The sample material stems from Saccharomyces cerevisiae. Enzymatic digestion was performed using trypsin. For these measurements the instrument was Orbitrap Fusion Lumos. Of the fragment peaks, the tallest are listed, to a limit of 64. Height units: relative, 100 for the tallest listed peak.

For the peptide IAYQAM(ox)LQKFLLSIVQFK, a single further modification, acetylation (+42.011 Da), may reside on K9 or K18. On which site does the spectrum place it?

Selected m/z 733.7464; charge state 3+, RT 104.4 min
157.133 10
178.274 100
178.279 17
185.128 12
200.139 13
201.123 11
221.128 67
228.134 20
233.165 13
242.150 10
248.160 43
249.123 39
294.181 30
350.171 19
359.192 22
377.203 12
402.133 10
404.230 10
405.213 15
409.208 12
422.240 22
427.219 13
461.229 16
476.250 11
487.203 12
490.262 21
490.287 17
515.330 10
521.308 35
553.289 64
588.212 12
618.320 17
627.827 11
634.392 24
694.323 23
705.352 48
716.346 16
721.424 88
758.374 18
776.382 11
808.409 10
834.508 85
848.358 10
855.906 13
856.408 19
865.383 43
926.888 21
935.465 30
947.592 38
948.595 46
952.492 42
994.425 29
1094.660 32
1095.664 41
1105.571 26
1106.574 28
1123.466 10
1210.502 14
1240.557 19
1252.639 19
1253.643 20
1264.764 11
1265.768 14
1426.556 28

The ions b9^2 at 553.289, y6 at 721.424 and y7 at 834.508 fit K9 and not K18. The modified residue is K9: IAYQAM(ox)LQK(ac)FLLSIVQFK.

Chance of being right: 0.90
Peak annotations:
- a2, 157.133
- b2, 185.128
- y2, 294.181
- y3-H2O, 404.230
- y3-NH3, 405.213
- y3, 422.240
- b4, 476.250
- y4, 521.308
- b9^2, 553.289
- y5, 634.392
- b6, 694.323
- y6, 721.424
- y7, 834.508
- b8, 935.465
- y8, 947.592
- y8 M+1, 948.595
- y9, 1094.660
- y9 M+1, 1095.664
- b9, 1105.571
- b9 M+1, 1106.574
- b10, 1252.639
- b10 M+1, 1253.643
- y10, 1264.764
- y10 M+1, 1265.768